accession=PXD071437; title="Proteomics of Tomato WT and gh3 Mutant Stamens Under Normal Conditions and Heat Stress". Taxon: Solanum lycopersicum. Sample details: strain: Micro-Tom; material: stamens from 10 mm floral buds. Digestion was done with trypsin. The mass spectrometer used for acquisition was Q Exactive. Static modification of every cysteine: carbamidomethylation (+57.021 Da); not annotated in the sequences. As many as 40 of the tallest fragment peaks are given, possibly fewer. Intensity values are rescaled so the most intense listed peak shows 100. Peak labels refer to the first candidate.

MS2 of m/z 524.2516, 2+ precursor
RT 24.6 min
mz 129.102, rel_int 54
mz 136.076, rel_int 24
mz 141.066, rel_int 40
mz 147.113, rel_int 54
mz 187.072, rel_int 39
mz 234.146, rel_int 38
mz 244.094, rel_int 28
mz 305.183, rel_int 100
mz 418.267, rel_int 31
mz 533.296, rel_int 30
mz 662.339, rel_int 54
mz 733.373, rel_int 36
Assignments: 147.113 -> y1 | 234.146 -> y2 | 305.183 -> y3 | 418.267 -> y4 | 533.296 -> y5 | 662.339 -> y6 | 733.373 -> y7 | 187.072 -> b2 | 129.102 -> y1-H2O | 244.094 -> int(DQ)
Plausible peptides:
1. ADQAEDIASK (confident)
Formula: C42H70N12O19
Monoisotopic mass: 1046.4880 Da
Backbone bonds with an ion: 8 of 9
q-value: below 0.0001